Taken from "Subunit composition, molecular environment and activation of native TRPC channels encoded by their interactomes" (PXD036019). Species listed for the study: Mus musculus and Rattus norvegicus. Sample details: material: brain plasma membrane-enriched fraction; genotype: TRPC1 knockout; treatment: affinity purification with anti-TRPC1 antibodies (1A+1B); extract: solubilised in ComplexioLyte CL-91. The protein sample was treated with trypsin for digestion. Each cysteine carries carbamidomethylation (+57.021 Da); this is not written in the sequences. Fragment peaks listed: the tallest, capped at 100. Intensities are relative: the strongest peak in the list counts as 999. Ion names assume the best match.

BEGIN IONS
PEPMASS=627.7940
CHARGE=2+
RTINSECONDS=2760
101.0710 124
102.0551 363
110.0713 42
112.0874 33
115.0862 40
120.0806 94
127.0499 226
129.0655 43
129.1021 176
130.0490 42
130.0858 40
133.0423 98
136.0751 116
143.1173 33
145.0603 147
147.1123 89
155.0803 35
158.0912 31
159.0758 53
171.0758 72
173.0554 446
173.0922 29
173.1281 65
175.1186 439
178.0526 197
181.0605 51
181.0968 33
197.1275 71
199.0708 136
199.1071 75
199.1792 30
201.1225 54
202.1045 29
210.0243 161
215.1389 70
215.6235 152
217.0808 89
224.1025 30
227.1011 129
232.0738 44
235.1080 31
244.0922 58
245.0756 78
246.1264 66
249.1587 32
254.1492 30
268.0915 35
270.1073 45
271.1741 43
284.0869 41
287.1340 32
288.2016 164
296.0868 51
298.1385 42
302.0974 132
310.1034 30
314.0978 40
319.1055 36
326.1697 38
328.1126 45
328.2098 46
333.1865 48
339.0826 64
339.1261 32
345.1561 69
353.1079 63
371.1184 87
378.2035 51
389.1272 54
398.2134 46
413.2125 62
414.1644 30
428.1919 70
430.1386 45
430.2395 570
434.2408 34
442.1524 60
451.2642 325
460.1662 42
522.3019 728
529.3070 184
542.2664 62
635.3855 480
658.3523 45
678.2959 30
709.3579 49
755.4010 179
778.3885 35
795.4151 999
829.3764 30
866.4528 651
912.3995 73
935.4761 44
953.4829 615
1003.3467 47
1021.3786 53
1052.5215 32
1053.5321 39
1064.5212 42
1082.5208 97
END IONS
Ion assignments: 175.1186: y1+ +R | 288.2016: y2+ +I | 451.2642: y3+ +Y | 522.3019: y4+ +A | 635.3855: y5+ +I | 795.4151: y6+ +C | 398.2134: y6++ | 866.4528: y7+ +A | 953.4829: y8+ +S | 1082.5208: y9+ +E | 173.0554: b2+ +GD | 302.0974: b3+ +E | 389.1272: b4+ +S | 460.1662: b5+ +A | 158.0912: y1-NH3+ | 271.1741: y2-NH3+ | 434.2408: y3-NH3+ | 778.3885: y6-NH3+ | 935.4761: y8-H2O+ | 1064.5212: y9-H2O+ | 284.0869: b3-H2O+ | 371.1184: b4-H2O+ | 442.1524: b5-H2O+ | 145.0603: a2+ | 159.0758: SA internal | 199.0708: ES-H2O internal | 217.0808: ES internal | 232.0738: AC internal | 235.1080: AY internal | 245.0756: DE internal | 319.1055: SAC internal | 345.1561: ACI internal | 102.0551: immonium E | 112.0874: immonium R-NH3 | 133.0423: immonium C(cam) | 136.0751: immonium Y
Best match: GDESACIAYIR
Match probability: 99%
Elemental formula: C52H83N15O19S; Matched intensity: 60%; Bond coverage: 9 of 10; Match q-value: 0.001; Measured neutral mass: 1253.573 Da; Specificity: one end was not made by the enzyme; Residues whose order the peaks leave open: G1-D2